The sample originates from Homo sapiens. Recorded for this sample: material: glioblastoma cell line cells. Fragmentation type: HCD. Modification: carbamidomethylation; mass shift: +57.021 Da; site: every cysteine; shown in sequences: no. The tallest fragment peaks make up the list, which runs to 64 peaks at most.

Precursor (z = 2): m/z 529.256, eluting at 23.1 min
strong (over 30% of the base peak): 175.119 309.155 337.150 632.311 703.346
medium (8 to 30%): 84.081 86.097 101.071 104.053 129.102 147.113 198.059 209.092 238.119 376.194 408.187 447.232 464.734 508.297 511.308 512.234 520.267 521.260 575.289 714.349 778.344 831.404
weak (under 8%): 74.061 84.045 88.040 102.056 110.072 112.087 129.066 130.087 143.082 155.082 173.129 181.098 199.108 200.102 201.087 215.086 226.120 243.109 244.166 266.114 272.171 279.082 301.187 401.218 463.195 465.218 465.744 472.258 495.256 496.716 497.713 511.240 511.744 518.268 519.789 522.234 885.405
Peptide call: EPGAAGGAAGGSR
Probability: 0.99
Chemical formula: C41H68N16O17
Calculated monoisotopic mass: 1056.4948 Da
Share of listed intensity explained: 60%
Backbone bonds with an ion: 9 of 12
From protein: Protein spire homolog 1 (SPIRE1, Q08AE8)
Taxon: Homo sapiens
Precursor neutral mass: 1056.497 Da
Stretches of unproven order: G3-A4, G10-S12
Fragment matches: 84.045 imm(E-H2O), 101.071 internal GA-CO, 102.056 a1, 112.087 imm(R-NH3), 129.066 internal GA, 143.082 internal AA, 155.082 internal PG, 175.119 y1, 199.108 a2, 200.102 internal GAA, 209.092 b2-H2O, 226.120 internal PGA, 266.114 b3-H2O, 337.150 b4-H2O, 376.194 y4, 408.187 b5-H2O, 447.232 y5, 464.734 y12(2+), 518.268 y6, 522.234 b7-H2O, 575.289 y7, 632.311 y8, 703.346 y9, 778.344 b11-H2O, 831.404 y11